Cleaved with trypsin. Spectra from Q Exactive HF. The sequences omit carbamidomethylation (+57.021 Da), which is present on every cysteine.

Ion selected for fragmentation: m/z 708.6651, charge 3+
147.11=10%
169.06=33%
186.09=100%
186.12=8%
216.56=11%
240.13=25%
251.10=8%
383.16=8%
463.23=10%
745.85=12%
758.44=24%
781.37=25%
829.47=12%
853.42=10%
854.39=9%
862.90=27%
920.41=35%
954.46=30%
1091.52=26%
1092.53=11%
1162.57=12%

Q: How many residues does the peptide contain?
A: The peptide has 20 residues.

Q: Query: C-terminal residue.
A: Lysine, K.

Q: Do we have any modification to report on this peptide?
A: The answer is no.

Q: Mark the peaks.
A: 147.11 [y1], 169.06 [b2-NH3], 186.09 [b2], 383.16 [b4-NH3], 463.23 [y4], 745.85 [y14^2], 781.37 [y15^2], 853.42 [y8], 854.39 [y16-NH3^2], 862.90 [y16^2], 920.41 [y17^2], 954.46 [y9], 1091.52 [y10], 1162.57 [y11]

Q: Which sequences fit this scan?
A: ANVDYAEAQAHTAYGVCGVK
Probability correct: 0.99

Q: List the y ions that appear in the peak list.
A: y1, y4, y8, y9, y10, y11, y14, y15, y16 and y17.

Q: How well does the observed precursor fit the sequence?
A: Error -0.3 ppm vs. calculated m/z 708.6653.

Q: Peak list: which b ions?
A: b2.

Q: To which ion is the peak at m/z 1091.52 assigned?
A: m/z 1091.52 represents y10, namely the last 10 residues (HTAYGVCGVK), charge 1+.